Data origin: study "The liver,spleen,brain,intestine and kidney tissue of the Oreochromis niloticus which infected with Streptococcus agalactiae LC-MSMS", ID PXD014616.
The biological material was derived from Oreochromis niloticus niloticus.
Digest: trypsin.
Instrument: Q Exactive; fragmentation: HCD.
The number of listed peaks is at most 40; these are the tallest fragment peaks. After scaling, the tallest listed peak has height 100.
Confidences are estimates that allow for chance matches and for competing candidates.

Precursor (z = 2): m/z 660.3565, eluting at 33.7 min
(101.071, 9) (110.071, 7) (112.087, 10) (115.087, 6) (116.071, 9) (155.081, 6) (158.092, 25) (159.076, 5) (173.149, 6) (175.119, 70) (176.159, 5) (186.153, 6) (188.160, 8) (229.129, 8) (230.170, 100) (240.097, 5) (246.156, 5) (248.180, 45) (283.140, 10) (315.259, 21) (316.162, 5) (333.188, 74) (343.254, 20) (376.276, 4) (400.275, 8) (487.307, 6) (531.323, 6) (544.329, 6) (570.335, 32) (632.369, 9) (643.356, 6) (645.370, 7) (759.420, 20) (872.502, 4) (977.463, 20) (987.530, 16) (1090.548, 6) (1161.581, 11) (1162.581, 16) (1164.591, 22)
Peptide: [+229.1629]-LGSGTNLDSAR (prob. 70%); alternatively [+229.1629]-IGSGTNLDSAR (prob. 25%)
Explained peaks for the leading candidate:
ion	m/z
y1	175.119
y2	246.156
y3	333.188
y10	977.463
b1	343.254
b2	400.275
b3	487.307
b4	544.329
b5	645.370
b6	759.420
b7	872.502
b8	987.530
y1-NH3	158.092
y2-NH3	229.129
y3-NH3	316.162
a1	315.259
internal-GT	159.076
immonium R-NH3	112.087
tag ion	230.170